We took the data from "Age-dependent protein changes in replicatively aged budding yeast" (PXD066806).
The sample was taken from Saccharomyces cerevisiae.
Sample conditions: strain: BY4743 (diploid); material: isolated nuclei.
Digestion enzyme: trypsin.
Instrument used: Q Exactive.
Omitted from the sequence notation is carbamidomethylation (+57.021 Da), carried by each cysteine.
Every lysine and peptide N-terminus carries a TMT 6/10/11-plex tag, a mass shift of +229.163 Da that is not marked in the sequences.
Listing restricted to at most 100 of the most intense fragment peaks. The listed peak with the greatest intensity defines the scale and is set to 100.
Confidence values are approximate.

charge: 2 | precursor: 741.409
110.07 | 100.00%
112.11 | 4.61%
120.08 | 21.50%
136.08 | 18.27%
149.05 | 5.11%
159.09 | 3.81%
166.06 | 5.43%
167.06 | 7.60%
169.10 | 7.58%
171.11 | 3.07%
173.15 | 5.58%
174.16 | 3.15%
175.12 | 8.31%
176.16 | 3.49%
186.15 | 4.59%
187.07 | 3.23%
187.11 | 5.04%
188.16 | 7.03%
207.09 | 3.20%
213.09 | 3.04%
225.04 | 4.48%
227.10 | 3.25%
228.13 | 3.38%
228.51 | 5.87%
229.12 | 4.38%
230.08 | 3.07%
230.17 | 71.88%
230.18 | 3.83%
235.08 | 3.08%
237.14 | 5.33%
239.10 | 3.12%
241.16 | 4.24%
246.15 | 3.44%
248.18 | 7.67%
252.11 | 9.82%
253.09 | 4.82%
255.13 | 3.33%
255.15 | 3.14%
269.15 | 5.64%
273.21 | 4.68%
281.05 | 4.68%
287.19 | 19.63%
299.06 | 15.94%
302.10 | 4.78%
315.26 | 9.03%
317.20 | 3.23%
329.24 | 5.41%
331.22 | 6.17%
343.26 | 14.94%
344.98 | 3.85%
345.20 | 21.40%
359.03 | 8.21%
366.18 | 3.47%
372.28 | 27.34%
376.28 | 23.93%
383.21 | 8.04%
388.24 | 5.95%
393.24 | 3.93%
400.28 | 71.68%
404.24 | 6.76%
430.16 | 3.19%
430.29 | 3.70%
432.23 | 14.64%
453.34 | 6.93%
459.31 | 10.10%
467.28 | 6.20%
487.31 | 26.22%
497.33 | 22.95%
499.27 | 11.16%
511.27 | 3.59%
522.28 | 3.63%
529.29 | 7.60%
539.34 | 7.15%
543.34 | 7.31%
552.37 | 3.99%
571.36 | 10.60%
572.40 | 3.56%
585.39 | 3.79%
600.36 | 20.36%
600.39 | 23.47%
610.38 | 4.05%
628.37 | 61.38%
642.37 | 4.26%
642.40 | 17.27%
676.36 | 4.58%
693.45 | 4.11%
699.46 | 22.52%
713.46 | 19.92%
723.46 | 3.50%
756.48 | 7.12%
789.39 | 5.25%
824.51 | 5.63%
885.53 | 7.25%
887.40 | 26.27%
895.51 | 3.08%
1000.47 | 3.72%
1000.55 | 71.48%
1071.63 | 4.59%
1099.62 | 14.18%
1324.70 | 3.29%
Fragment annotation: 110.07 = H immonium, 230.17 = intact tag, 1000.55 = b8, 487.31 = b3, 699.46 = b5, 1099.62 = b9, 459.31 = a3, 383.21 = y3, 885.53 = b7, 756.48 = b6, 331.22 = b1, 388.24 = b2, 302.10 = int GED, 1071.63 = a9, 229.12 = y2-NH3, 366.18 = y3-NH3, 246.15 = y2, 228.13 = y2-H2O
Candidate sequences:
#1 TGVIVGEDVHNL | 99%
Modifications: only the fixed ones
Formula: C62[13C]4H109N16[15N]O21
Calculated monoisotopic mass: 1480.8088 Da
Explained intensity: 33%
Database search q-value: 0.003
Species: Saccharomyces cerevisiae